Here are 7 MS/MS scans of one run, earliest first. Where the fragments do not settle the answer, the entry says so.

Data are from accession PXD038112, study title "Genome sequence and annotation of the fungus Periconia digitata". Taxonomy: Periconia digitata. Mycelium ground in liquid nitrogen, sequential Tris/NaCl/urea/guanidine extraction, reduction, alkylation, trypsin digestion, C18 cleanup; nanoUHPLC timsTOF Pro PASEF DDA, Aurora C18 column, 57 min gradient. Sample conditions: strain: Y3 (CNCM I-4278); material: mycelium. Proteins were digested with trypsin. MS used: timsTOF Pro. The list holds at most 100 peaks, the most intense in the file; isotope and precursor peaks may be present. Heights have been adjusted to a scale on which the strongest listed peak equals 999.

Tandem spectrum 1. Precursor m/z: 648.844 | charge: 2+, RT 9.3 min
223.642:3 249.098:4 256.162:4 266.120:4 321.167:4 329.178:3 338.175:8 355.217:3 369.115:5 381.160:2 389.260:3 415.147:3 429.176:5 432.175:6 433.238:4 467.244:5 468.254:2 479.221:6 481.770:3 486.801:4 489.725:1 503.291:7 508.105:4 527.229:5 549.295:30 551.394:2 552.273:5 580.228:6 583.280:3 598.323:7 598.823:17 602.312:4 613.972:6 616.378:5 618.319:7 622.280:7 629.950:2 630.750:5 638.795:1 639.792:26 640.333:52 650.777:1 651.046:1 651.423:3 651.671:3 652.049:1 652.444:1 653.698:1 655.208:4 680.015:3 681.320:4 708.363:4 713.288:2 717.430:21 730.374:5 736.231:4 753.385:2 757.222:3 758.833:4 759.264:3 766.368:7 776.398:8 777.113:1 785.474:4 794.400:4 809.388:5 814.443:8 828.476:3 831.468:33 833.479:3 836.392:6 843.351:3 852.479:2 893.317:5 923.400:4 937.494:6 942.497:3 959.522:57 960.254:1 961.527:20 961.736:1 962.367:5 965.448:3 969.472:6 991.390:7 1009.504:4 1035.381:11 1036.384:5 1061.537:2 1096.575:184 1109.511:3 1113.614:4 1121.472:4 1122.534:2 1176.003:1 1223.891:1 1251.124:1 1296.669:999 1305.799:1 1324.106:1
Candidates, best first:
- TVHQNTINTIR | very likely, 90%
Matched intensity: 22%
Bond coverage: 8 of 10
Taxon: Periconia digitata
Interpreted peaks: 503.291 (y4), 616.378 (y5), 717.430 (y6), 831.468 (y7), 959.522 (y8), 1096.575 (y9), 598.323 (y10++), 681.320 (b6), 794.400 (b7), 1009.504 (b9), 814.443 (y7-NH3), 942.497 (y8-NH3), 776.398 (b7-H2O), 640.333 (prec-NH3++)

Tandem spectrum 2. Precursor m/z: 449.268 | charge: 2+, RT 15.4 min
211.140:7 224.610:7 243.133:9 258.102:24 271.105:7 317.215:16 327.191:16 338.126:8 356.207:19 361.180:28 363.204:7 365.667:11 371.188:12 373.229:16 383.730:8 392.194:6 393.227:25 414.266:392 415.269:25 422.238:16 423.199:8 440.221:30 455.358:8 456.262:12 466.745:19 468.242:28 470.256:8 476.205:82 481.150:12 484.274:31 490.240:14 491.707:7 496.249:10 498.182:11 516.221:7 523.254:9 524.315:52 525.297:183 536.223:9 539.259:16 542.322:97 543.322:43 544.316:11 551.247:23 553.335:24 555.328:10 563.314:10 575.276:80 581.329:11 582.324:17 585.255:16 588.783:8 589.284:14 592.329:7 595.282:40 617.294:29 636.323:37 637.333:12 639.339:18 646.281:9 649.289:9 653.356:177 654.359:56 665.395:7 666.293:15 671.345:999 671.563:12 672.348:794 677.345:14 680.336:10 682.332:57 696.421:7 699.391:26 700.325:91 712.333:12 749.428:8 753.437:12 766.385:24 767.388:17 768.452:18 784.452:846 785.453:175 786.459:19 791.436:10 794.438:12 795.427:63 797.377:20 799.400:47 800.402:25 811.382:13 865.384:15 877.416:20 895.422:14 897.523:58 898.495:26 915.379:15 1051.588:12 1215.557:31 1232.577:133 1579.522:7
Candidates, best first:
- ILEQPIGK | very likely, 95%
Matched intensity: 38%
Bond coverage: 4 of 7
Taxon: Periconia digitata
Interpreted peaks: 317.215 (y3), 414.266 (y4), 542.322 (y5), 784.452 (y7), 484.274 (b4), 581.329 (b5), 525.297 (y5-NH3), 653.356 (y6-H2O), 383.730 (y7-H2O++), 563.314 (b5-H2O), 243.133 (internal-LE), 371.188 (internal-LEQ), 468.242 (internal-LEQP), 415.269 (y4 isotope), 543.322 (y5 isotope), 654.359 (y6-H2O isotope), 785.453 (y7 isotope), 786.459 (y7 2nd isotope)

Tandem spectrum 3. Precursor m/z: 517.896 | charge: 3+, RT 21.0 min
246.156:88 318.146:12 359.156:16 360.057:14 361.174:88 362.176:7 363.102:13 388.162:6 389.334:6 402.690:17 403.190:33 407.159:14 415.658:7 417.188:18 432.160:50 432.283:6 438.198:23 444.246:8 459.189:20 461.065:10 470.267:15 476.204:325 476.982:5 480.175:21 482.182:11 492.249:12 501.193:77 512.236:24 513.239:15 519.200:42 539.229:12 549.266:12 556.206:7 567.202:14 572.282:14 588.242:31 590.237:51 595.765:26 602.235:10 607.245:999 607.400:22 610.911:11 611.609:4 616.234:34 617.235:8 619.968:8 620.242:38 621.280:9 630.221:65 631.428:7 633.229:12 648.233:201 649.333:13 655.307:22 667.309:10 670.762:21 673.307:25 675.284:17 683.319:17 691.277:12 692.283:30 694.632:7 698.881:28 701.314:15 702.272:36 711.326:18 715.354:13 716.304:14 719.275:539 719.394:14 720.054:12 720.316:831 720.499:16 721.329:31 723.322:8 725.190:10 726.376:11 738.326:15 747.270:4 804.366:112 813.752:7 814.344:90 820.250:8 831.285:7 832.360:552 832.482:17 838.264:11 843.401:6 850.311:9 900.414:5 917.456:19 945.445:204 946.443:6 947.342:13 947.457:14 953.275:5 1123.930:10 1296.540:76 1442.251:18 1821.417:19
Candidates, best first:
- MYHSEAILMDDAR | near certain, 99%
Matched intensity: 77%
Bond coverage: 8 of 12
Taxon: Periconia digitata
Interpreted peaks: 246.156 (y2), 361.174 (y3), 476.204 (y4), 607.245 (y5), 720.316 (y6), 432.160 (b3), 648.233 (b5), 719.275 (b6), 832.360 (b7), 945.445 (b8), 459.189 (y4-NH3), 501.193 (b4-H2O), 630.221 (b5-H2O), 814.344 (b7-H2O), 620.242 (a5), 691.277 (a6), 804.366 (a7), 362.176 (y3 isotope), 946.443 (b8 isotope)

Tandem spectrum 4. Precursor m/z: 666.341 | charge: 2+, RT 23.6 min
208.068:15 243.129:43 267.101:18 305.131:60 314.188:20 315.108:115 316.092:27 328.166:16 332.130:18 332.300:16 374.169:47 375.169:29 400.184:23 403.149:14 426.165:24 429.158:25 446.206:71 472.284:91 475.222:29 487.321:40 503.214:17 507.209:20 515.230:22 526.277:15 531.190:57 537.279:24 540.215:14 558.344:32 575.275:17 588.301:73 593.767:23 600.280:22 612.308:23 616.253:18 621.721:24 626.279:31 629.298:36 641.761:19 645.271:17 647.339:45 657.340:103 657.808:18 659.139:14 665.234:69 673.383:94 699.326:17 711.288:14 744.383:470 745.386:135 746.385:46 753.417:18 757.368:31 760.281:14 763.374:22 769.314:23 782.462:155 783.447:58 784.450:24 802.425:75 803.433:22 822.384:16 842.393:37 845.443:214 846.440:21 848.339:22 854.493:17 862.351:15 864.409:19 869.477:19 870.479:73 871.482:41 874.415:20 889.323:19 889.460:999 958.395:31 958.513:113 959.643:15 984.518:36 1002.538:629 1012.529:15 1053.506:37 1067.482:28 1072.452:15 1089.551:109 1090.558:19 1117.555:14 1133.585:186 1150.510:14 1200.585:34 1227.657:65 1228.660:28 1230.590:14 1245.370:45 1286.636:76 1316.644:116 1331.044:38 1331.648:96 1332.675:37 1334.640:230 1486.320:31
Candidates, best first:
- SQNLVTTTPASGR | long shot, 25%
- IEWTEIPAASSK | long shot, 10%
Interpreted peaks under the best match: 588.301 (y6), 889.460 (y9), 1002.538 (y10), 744.383 (b7), 845.443 (b8), 984.518 (y10-H2O), 657.340 (prec-H2O++), 745.386 (b7 isotope), 746.385 (b7 2nd isotope), 846.440 (b8 isotope)

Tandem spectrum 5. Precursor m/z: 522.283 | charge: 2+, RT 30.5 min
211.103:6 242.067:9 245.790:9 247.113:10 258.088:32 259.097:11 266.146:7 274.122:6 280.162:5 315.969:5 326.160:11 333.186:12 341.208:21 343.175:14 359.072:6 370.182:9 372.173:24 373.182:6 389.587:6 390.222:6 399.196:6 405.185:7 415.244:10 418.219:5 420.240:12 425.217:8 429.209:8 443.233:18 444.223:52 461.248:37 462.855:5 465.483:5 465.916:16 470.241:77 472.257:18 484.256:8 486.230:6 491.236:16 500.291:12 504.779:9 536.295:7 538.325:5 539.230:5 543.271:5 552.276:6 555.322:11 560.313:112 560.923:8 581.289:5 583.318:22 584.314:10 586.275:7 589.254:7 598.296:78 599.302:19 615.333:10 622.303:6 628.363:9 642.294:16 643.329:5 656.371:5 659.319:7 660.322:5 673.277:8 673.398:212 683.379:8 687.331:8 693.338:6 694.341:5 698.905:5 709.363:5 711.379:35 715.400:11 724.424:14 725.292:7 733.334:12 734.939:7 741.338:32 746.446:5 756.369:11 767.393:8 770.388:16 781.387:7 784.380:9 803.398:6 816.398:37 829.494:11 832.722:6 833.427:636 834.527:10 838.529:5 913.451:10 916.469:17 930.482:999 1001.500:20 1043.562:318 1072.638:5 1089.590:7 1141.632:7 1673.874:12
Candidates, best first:
- LPC(cam)LVQWK | near certain, 99%
Matched intensity: 79%
Bond coverage: 6 of 7
Taxon: Periconia digitata
Interpreted peaks: 333.186 (y2), 461.248 (y3), 560.313 (y4), 673.398 (y5), 833.427 (y6), 930.482 (y7), 484.256 (b4), 583.318 (b5), 711.379 (b6), 443.233 (y3-H2O), 444.223 (y3-NH3), 656.371 (y5-NH3), 816.398 (y6-NH3), 913.451 (y7-NH3), 343.175 (a3), 1043.562 (prec), 258.088 (internal-PC(cam)), 274.122 (internal-C(cam)L), 470.241 (internal-PC(cam)LV), 598.296 (internal-PC(cam)LVQ), 599.302 (internal-PC(cam)LVQ isotope)

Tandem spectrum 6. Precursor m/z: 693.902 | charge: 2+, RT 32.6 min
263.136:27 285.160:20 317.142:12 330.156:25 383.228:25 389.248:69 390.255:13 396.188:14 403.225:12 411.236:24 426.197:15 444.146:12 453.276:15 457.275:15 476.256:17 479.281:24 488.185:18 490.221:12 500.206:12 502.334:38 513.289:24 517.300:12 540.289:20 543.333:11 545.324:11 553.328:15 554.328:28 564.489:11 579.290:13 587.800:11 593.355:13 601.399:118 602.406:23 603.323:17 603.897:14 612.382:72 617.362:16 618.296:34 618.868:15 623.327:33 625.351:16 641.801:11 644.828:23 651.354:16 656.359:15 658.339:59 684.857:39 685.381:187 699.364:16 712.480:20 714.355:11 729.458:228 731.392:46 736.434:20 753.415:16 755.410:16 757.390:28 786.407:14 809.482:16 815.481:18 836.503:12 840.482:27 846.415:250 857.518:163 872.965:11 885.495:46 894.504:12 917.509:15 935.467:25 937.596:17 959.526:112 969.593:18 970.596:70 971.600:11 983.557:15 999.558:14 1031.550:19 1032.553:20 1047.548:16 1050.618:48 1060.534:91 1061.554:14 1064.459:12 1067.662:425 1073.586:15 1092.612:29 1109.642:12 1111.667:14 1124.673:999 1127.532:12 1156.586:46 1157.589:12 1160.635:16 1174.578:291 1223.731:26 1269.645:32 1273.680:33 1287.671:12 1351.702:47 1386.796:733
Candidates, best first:
- YVGPLQQVILTR | near certain, 99%
Matched intensity: 61%
Bond coverage: 10 of 11
Taxon: Periconia digitata
Interpreted peaks: 389.248 (y3), 502.334 (y4), 601.399 (y5), 729.458 (y6), 857.518 (y7), 970.596 (y8), 1067.662 (y9), 1124.673 (y10), 1223.731 (y11), 612.382 (y11++), 263.136 (b2), 786.407 (b7), 885.495 (b8), 1111.667 (b10), 840.482 (y7-NH3), 1050.618 (y9-NH3), 554.328 (y10-NH3++), 685.381 (prec-NH3++), 1386.796 (prec), 390.255 (y3 isotope), 602.406 (y5 isotope), 971.600 (y8 isotope)

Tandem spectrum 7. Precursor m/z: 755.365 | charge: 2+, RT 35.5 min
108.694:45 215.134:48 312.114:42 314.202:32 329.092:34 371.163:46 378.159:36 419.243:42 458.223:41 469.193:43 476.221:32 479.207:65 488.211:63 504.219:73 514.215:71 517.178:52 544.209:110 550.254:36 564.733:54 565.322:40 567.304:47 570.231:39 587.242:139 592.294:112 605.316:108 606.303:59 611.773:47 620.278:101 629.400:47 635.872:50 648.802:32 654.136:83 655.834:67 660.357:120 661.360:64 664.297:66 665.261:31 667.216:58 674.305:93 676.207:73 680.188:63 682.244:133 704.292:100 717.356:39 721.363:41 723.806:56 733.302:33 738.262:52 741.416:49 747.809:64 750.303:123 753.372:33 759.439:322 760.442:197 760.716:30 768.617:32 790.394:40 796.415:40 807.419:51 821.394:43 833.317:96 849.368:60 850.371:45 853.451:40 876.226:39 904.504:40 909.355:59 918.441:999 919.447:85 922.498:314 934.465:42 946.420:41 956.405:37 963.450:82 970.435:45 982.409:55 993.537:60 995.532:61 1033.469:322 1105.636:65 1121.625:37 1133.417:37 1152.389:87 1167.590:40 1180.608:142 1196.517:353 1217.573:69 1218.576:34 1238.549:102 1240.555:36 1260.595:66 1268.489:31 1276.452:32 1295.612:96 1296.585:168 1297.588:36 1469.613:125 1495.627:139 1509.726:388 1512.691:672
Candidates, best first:
- TIVYDPTDPFWR | near certain, 99%
Matched intensity: 23%
Bond coverage: 6 of 11
Taxon: Periconia digitata
Interpreted peaks: 605.316 (y4), 821.394 (y6), 918.441 (y7), 1033.469 (y8), 314.202 (b3), 592.294 (b5), 790.394 (b7), 1509.726 (prec), 919.447 (y7 isotope)